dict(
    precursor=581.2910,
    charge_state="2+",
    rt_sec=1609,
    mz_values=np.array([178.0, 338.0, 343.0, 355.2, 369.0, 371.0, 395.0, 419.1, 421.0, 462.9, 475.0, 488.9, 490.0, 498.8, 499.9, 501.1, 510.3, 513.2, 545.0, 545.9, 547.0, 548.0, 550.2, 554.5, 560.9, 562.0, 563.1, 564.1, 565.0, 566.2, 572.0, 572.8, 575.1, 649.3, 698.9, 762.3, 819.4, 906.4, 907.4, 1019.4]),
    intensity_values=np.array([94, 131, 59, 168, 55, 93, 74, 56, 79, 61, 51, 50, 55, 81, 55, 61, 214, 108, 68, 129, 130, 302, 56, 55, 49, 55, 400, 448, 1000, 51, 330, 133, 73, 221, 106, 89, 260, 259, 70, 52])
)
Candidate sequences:
1) AAISGIDDSQGK [confident, 99%]
Molecular formula: C47H80N14O20 | Mass error: +0.1 ppm | Matched intensity: 30% | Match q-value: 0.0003 | Observed mass: 1160.567 Da
Assignments:
  419.1 y(4)
  649.3 y(6)
  762.3 y(7)
  819.4 y(8)
  906.4 y(9)
  1019.4 y(10)
  510.3 y(10)++
  545.9 y(11)++
  513.2 b(6)
  572.0 precursor-H2O++
  907.4 y(9) M+1

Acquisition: The proteins underwent trypsin digestion. The data were collected using CID fragmentation. Low-resolution MS/MS; allow 0.5 m/z on fragment masses.